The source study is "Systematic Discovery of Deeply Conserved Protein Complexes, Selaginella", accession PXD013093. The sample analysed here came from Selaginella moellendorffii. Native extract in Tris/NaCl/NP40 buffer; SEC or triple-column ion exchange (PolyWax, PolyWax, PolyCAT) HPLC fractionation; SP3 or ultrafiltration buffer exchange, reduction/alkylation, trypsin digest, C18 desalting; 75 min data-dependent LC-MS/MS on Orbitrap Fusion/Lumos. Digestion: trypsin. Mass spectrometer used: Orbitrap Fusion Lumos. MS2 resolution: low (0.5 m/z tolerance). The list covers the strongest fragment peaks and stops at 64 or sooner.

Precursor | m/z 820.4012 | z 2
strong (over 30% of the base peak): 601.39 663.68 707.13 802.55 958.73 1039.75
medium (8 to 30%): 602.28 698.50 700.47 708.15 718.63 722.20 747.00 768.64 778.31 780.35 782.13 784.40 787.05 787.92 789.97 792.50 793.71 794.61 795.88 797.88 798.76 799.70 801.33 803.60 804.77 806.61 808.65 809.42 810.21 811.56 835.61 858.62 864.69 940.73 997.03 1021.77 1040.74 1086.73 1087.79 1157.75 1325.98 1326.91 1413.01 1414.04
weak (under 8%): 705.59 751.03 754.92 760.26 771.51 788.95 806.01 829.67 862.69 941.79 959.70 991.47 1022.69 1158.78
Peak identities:
601.39 → y5
700.47 → y6
829.67 → y7
958.73 → y8
1086.73 → y9
1157.75 → y10
1325.98 → y12
663.68 → y12 2+
1413.01 → y13
707.13 → y13 2+
940.73 → b9
1039.75 → b10
793.71 → b8-H2O
1021.77 → b10-H2O
602.28 → y5 isotope
959.70 → y8 isotope
1040.74 → b10 isotope
1087.79 → y9 isotope
1158.78 → y10 isotope
1326.91 → y12 isotope
1414.04 → y13 isotope
Leading candidate: VQSPAAQEEVPAEER
Posterior probability: 99%
Mods: none
Formula: C68H110N20O27
Theoretical neutral mass: 1638.7849 Da
Precursor error: +1.8 ppm
Share of listed intensity explained: 52%
Backbone bonds with an ion: 8 of 14
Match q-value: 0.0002
Neutral mass: 1638.788 Da
Order not shown by the fragments: V1-Q2, P4-A5, P11-R15